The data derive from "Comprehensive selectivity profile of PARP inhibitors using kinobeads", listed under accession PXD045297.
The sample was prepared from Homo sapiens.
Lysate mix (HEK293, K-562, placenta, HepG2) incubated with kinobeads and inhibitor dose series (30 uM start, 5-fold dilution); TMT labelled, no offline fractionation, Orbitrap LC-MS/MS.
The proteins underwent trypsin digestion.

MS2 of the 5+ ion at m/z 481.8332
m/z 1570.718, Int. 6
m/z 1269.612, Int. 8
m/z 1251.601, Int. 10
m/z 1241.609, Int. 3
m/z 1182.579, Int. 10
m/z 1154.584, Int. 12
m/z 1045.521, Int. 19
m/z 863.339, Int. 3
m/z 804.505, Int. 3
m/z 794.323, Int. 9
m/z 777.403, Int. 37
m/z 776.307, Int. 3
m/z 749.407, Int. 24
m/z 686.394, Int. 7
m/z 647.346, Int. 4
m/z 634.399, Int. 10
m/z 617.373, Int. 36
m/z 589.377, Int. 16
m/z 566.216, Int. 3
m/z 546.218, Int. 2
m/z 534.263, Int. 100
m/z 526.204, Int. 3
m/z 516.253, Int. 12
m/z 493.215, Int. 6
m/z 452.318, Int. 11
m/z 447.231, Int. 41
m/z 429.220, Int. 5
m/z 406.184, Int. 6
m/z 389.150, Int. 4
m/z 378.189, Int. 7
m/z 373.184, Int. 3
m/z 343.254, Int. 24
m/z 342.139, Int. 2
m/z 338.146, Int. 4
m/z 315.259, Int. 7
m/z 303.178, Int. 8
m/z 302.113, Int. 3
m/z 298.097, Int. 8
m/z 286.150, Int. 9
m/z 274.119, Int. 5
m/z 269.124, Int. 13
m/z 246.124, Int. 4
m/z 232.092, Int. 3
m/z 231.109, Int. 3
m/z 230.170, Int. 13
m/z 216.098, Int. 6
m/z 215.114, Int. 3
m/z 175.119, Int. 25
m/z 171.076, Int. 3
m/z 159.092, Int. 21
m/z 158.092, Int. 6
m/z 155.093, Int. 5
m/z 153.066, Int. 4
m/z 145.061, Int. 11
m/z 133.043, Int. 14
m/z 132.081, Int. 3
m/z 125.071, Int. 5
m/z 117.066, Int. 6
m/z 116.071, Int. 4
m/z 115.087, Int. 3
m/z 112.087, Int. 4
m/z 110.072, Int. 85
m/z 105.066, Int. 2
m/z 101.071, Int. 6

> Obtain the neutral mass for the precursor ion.
It is 2404.130 Da, since (m/z − 1.00728) × 5 gives that value.

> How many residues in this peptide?
19 residues long.

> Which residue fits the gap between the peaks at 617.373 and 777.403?
The gap amounts to 160.030; the matching residue is cysteine (C) with carbamidomethylation at residue mass 160.031.

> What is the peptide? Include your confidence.
[TMT6plex]-LHHC[Carbamidomethyl]PGNHSWDSTISGSQR (99%)

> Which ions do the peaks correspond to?
101.071 is imm. Q | 110.072 is imm. H | 112.087 is imm. R-NH3 | 117.066 is internal-SG-CO | 133.043 is imm. C(cam) | 145.061 is internal-SG | 158.092 is y1-NH3 | 159.092 is imm. W | 175.119 is y1 | 215.114 is y4-H2O^2 | 216.098 is internal-SQ | 230.170 is cleaved tag | 232.092 is internal-SGS | 246.124 is internal-SW-CO | 269.124 is internal-PGN | 274.119 is internal-SW | 286.150 is y2-NH3 | 298.097 is internal-HC[Carbamidomethyl] | 302.113 is internal-WD | 303.178 is y2 | 315.259 is a1 | 343.254 is b1 | 373.184 is y3-NH3 | 406.184 is internal-PGNH | 429.220 is y4-H2O | 447.231 is y4 | 452.318 is a2 | 493.215 is internal-PGNHS | 516.253 is y5-H2O | 526.204 is internal-HSWD | 534.263 is y5 | 589.377 is a3 | 617.373 is b3 | 647.346 is y6 | 749.407 is a4 | 777.403 is b4 | 1045.521 is b7 | 1154.584 is a8 | 1182.579 is b8 | 1241.609 is a9 | 1251.601 is b9-H2O | 1269.612 is b9 | 1570.718 is b11

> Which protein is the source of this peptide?
Receptor-interacting serine/threonine-protein kinase 2 (RIPK2, O43353), residues 385 to 403.